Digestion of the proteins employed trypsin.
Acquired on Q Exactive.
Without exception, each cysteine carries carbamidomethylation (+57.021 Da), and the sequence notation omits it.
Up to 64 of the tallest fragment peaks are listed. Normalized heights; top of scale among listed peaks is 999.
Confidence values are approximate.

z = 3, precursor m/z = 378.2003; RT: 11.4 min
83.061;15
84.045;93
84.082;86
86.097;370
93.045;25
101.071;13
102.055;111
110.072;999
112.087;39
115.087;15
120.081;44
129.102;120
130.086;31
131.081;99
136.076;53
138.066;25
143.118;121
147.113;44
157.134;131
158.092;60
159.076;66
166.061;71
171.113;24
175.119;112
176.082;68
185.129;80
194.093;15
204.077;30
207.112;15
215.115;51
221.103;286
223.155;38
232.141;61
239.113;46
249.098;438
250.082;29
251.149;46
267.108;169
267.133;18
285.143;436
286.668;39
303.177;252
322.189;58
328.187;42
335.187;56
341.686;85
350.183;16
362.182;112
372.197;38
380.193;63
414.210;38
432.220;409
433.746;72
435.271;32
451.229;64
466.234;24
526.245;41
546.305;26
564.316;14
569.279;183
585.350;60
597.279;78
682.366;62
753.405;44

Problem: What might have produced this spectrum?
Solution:
* EHIAIHEAGR (confidence 99%)

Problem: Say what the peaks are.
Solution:
| m/z | ion |
|---|---|
| 175.119 | y(1)+ |
| 232.141 | y(2)+ |
| 303.177 | y(3)+ |
| 432.220 | y(4)+ |
| 569.279 | y(5)+ |
| 285.143 | y(5)++ |
| 682.366 | y(6)+ |
| 341.686 | y(6)++ |
| 753.405 | y(7)+ |
| 433.746 | y(8)++ |
| 335.187 | y(9)+++ |
| 267.108 | b(2)+ |
| 380.193 | b(3)+ |
| 451.229 | b(4)+ |
| 564.316 | b(5)+ |
| 158.092 | y(1)-NH3+ |
| 215.115 | y(2)-NH3+ |
| 414.210 | y(4)-H2O+ |
| 249.098 | b(2)-H2O+ |
| 362.182 | b(3)-H2O+ |
| 546.305 | b(5)-H2O+ |
| 102.055 | a(1)+ |
| 239.113 | a(2)+ |
| 372.197 | p-H2O+++ |
| 157.134 | int(IA-CO) |
| 185.129 | int(IA) |
| 223.155 | int(HI-CO) |
| 251.149 | int(HI) |
| 322.189 | int(HIA) |
| 435.271 | int(HIAI) |
| 84.045 | immonium E-H2O |
| 86.097 | immonium L/I |
| 110.072 | immonium H |
| 112.087 | immonium R-NH3 |